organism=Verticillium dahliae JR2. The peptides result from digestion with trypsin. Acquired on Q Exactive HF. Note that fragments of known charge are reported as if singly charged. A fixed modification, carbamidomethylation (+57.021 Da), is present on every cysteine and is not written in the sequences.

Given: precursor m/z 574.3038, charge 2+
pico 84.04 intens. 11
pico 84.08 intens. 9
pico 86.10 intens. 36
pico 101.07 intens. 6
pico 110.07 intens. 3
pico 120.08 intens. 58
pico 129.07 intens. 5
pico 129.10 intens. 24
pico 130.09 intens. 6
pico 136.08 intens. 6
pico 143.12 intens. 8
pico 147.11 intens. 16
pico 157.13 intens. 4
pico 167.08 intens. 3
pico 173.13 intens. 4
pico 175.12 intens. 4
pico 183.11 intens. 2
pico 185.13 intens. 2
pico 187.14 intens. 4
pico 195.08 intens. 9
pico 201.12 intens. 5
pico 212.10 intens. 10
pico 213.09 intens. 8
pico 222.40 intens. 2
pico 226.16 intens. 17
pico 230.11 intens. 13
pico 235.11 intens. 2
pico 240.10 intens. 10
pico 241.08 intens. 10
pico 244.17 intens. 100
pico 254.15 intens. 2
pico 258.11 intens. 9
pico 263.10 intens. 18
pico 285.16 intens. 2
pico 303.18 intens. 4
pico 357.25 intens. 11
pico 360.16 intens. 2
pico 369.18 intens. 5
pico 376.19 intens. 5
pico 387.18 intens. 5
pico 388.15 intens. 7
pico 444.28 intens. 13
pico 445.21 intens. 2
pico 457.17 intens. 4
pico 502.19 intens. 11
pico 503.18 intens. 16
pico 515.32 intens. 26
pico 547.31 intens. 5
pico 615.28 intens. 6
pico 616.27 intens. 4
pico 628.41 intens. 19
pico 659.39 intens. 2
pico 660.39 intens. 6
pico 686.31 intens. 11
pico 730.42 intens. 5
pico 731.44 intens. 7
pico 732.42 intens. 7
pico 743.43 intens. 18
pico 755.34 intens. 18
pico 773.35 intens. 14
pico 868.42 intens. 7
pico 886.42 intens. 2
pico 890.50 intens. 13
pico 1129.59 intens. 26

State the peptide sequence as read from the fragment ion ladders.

The 2+ precursor ion, m/z 574.3038, has neutral mass 1146.593 Da.

y series, C-terminal residue first, counted from water plus a proton (19.018):
y1 147.11: +128.09 = K
y2 244.17: +97.06 = P
y3 357.25: +113.08 = L/I
y4 444.28: +87.03 = S
y5 515.32: +71.04 = A
y6 628.41: +113.09 = L/I
y7 743.43: +115.02 = D
y8 890.50: +147.07 = F
From: last y ion; to: whole peptide (MH+); difference: 257.10 = a gap that may be A + W, or C(+57.02) + P, or E + Q (this step gives no order)

The steps fix [257.10]FDLASLPK, where a mass stands for residues that they leave open. Mass does not tell L from I, so L stands for either.

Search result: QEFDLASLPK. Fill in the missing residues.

257.10 = QE (calculated 257.101)
Whole peptide: calculated 1146.592 Da, measured 1146.593.

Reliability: confident
Labelled peaks:
  84.04 imm E-H2O
  84.08 imm K-NH3
  86.10 imm L/I
  101.07 a1+
  120.08 imm F
  129.10 y1-H2O+
  130.09 y1-NH3+
  147.11 y1+
  157.13 internal LA-CO
  173.13 internal SL-CO
  183.11 internal SL-H2O
  185.13 internal LA
  201.12 internal SL
  226.16 y2-H2O+
  230.11 a2+
  235.11 internal FD-CO
  240.10 b2-H2O+
  241.08 b2-NH3+
  244.17 y2+
  258.11 b2+
  263.10 internal FD
  357.25 y3+
  376.19 internal FDL
  388.15 b3-NH3+
  444.28 y4+
  502.19 b4-H2O+
  503.18 b4-NH3+
  515.32 y5+
  615.28 b5-H2O+
  616.27 b5-NH3+
  628.41 y6+
  686.31 b6-H2O+
  743.43 y7+
  773.35 b7-H2O+
  890.50 y8+